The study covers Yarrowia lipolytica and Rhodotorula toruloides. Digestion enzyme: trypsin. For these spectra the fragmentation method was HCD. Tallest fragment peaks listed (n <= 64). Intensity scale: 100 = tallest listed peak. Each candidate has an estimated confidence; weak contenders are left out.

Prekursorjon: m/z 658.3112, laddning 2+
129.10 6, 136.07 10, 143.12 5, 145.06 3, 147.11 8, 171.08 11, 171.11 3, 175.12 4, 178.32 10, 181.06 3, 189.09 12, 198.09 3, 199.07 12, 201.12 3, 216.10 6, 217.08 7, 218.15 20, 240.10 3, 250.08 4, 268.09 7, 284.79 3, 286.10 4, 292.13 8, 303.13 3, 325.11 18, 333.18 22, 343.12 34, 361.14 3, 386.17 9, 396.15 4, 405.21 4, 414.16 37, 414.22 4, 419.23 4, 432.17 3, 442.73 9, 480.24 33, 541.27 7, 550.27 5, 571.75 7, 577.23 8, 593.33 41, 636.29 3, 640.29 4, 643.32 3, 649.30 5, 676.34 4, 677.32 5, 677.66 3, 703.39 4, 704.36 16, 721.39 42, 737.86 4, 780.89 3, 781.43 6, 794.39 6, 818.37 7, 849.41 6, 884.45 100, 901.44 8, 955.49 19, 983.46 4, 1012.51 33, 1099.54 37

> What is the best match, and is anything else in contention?
ESSGAYQLFDAK
Confidence in the match: 99%

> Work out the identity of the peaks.
y1-H2O 129.10 | imm. Y 136.07 | SG internal 145.06 | y1 147.11 | a2 189.09 | SGA-H2O internal 198.09 | b2-H2O 199.07 | y2-NH3 201.12 | SGA internal 216.10 | b2 217.08 | y2 218.15 | b3-H2O 286.10 | YQ internal 292.13 | SSGA internal 303.13 | y3 333.18 | b4-H2O 343.12 | YQL internal 405.21 | b5-H2O 414.16 | b5 432.17 | y7^2 442.73 | y4 480.24 | y10-H2O^2 541.27 | y10^2 550.27 | b6-H2O 577.23 | y5 593.33 | precursor-H2O^2 649.30 | y6-H2O 703.39 | y6-NH3 704.36 | y6 721.39 | b8-H2O 818.37 | y7 884.45 | y8 955.49 | y9 1012.51 | y10 1099.54

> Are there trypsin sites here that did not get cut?
Count: 0.